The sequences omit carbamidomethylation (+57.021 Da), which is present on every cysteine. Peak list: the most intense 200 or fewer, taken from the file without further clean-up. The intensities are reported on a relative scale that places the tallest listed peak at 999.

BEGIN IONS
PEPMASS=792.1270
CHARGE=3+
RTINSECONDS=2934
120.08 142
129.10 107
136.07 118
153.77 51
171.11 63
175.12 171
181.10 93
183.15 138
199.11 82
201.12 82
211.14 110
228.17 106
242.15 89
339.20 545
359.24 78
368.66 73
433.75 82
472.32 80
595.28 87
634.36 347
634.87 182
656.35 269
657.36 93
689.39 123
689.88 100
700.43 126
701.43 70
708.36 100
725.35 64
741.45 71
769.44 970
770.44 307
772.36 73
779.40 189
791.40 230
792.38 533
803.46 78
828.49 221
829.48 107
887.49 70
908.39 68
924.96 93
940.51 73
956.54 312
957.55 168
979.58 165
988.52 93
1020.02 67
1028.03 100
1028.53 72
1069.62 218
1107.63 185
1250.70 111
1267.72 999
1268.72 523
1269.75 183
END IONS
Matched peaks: [(175.12, "y1 +R"), (359.24, "y3 +LA"), (472.32, "y4 +I"), (700.43, "y6 +EV"), (828.49, "y7 +Q"), (956.54, "y8 +Q"), (1069.62, "y9 +L"), (1267.72, "y11 +PT"), (634.36, "y11++"), (803.46, "y14++ +PLQ"), (656.35, "b6"), (769.44, "b7 +I"), (433.75, "b8++ +P"), (979.58, "b9 +L"), (1107.63, "b10 +Q"), (1250.70, "y11-NH3"), (689.39, "y12-H2O++"), (171.11, "internal PT-CO"), (181.10, "internal PT-H2O"), (183.15, "internal IP-CO"), (199.11, "internal PT"), (211.14, "internal IP"), (242.15, "internal LQ"), (339.20, "internal PLQ"), (634.87, "y11++ isotope"), (657.36, "b6 isotope"), (701.43, "y6 isotope"), (770.44, "b7 isotope"), (829.48, "y7 isotope"), (957.55, "y8 isotope"), (1268.72, "y11 isotope")]
Potential peptides:
#1 KDEVLAIPLQPTLQQEVILAR: near certain
Chemical formula: C107H184N28O32; Calculated monoisotopic mass: 2373.3631 Da; Mass error: -1.7 ppm; Explained intensity: 71%; Cleavages seen: 12 of 20; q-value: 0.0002; Order not shown by the fragments: K1-A6, P11-T12, E16-V17, L19-A20

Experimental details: Protease for the digest: trypsin. Instrument: Orbitrap Exploris 480 (fragmentation by HCD).